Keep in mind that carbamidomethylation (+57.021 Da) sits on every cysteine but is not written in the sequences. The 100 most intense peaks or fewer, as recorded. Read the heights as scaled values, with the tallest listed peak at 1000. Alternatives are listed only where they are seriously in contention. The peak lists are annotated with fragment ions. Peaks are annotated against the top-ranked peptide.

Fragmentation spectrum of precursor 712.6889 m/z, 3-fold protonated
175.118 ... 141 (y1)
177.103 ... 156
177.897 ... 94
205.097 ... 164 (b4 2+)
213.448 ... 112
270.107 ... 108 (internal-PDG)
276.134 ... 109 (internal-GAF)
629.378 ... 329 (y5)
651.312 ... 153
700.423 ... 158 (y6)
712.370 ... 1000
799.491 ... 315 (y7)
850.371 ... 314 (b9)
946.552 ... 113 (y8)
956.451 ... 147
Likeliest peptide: HVDGSEGPAPDGAFVAPMLLR (prob. 0.90)
Monoisotopic mass: 2135.0470 Da
Intensity explained: 51%
Backbone bonds with an ion: 7 of 20
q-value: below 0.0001
Measured neutral mass: 2135.045 Da
Residues the ladder does not order: H1-G4, S5-A9, P10-A13, P17-L20

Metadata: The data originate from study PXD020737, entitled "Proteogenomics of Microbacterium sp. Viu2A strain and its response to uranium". Sampled organism(s): Microbacterium sp. Sample conditions: strain: Viu2A. enzyme=trypsin. The mass spectrometer used for acquisition was Q Exactive HF.